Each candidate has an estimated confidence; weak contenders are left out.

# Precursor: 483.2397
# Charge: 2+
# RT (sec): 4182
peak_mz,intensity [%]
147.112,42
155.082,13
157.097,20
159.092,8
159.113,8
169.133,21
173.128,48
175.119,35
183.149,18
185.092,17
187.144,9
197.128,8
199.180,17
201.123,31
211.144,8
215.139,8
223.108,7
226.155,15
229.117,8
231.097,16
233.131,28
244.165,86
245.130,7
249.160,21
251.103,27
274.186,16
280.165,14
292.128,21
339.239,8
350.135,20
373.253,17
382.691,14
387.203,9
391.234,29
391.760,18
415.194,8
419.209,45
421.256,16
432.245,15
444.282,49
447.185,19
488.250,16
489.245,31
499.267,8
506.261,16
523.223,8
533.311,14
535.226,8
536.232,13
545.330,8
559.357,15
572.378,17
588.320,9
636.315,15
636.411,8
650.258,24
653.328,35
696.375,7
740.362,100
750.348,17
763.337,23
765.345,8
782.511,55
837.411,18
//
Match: AGPSFDFPK, probability 99%
Chemical formula: C46H64N10O13
Bond coverage: 7 of 8
Source protein: Serine/threonine-protein kinase (Ulk1, D3ZMG0)
Residues: 632-640
Taxon: Rattus norvegicus
Precursor neutral mass: 964.465 Da
Stretches of unproven order: A1-G2
Annotation:
147.112 y1
244.165 y2
391.234 y3
506.261 y4
653.328 y5
740.362 y6
837.411 y7
419.209 y7(2+)
226.155 y2-H2O
488.250 y4-H2O
350.135 int. SFD
447.185 int. PSFD

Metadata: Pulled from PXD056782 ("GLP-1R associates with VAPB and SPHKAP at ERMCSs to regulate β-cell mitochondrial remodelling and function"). Source organism: Rattus norvegicus. Experimental condition: material: beta cell line (insulinoma cells); extract: anti-FLAG co-immunoprecipitate, on-bead tryptic digest. Protein digestion was performed with trypsin. Spectra from Q Exactive, fragmentation method HCD.